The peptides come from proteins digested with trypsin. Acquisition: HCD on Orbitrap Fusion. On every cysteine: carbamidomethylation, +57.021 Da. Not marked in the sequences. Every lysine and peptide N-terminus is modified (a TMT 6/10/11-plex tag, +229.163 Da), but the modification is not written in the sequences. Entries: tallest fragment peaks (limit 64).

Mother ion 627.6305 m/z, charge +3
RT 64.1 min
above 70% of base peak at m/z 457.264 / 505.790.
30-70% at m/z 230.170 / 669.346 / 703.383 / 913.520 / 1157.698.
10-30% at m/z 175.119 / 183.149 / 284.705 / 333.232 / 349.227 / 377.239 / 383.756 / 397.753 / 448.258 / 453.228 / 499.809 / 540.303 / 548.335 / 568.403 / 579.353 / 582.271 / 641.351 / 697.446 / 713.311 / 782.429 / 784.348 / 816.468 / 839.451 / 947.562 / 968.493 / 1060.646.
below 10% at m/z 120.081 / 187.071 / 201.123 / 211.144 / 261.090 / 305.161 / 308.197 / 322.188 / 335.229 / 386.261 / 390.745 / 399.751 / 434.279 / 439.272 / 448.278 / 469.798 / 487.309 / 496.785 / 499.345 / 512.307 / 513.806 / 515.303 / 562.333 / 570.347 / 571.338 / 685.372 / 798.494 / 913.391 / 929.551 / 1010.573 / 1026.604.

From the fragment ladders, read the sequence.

The precursor appears at m/z 627.6305 with charge 3+; its neutral mass is 1879.870 Da.

y series, C-terminal residue first, counted from water plus a proton (19.018):
y1 175.119: +156.101 = R
y2 322.188: +147.069 = F
y3 453.228: +131.040 = M
y4 582.271: +129.043 = E
y5 713.311: +131.040 = M
y6 784.348: +71.037 = A
y7 913.391: +129.043 = E
Difference between MH+ and the last y ion: 967.49 = residues left unassigned

Stepping through the b ions from the N-terminus, beginning from a proton (1.007):
b1 377.239: +376.232 = F with the terminal +229.16
b2 540.303: +163.064 = Y
b3 669.346: +129.043 = E
b4 782.429: +113.083 = L/I
b5 839.451: +57.022 = G
b6 968.493: +129.042 = E

The peptide FYELGEEAMEMFR is the match, with a theoretical mass of 1879.869 Da. Caveat: nothing in these steps tells L from I.

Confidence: confident
Ion assignments: immonium F 120.081, y1 175.119, cleaved tag 230.170, y2-NH3 305.161, y2 322.188, b1 377.239, y3 453.228, a2 512.307, b2 540.303, y4 582.271, a3 641.351, b3 669.346, y5 713.311, b4 782.429, y6 784.348, b5 839.451, y7 913.391, b6 968.493